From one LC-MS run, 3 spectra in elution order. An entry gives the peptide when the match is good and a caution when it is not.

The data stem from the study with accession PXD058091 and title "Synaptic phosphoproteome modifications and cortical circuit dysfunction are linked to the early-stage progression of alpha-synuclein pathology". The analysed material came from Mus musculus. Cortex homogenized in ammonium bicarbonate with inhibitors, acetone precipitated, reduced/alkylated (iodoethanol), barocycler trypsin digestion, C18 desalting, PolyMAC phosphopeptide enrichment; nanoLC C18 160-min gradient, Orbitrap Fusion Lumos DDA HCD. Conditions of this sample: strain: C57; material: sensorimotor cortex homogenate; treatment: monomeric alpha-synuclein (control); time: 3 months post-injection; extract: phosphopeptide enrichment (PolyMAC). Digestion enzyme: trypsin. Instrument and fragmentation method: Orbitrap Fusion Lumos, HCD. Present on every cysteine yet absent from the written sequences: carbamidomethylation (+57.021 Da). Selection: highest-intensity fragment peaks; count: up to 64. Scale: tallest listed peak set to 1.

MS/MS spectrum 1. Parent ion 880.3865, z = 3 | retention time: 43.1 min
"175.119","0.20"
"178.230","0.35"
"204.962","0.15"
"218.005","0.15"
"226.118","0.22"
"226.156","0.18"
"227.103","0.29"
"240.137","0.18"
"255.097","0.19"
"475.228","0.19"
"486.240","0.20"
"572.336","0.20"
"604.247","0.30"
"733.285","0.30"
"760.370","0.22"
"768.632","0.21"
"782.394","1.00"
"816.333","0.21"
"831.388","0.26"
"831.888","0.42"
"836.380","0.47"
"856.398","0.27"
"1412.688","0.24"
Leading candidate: unidentified

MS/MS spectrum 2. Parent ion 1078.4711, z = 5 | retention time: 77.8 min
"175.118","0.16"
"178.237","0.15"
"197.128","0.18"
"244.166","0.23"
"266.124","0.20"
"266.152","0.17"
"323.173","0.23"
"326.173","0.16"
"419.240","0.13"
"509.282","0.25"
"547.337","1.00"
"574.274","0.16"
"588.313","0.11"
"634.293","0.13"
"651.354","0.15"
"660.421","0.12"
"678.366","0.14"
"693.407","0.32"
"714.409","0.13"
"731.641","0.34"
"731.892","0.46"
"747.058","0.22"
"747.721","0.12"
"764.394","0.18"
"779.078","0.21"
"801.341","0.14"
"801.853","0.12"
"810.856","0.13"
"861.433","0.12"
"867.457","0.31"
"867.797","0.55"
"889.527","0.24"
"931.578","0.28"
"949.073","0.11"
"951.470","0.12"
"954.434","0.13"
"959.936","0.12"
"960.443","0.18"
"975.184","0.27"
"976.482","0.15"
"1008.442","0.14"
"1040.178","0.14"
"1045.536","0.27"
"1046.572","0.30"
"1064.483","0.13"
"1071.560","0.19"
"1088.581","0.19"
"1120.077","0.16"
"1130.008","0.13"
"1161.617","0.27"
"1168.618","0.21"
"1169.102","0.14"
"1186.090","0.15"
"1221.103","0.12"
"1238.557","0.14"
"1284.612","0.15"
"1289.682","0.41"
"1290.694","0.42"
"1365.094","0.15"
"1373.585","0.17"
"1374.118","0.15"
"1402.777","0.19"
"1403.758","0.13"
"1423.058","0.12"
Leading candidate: unassigned

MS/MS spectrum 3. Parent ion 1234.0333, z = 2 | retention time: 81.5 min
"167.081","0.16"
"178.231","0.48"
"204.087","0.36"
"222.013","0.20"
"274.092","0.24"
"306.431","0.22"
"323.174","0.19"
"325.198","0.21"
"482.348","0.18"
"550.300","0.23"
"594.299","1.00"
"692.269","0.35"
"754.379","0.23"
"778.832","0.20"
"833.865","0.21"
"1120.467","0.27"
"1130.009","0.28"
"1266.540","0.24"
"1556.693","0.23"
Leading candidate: unassigned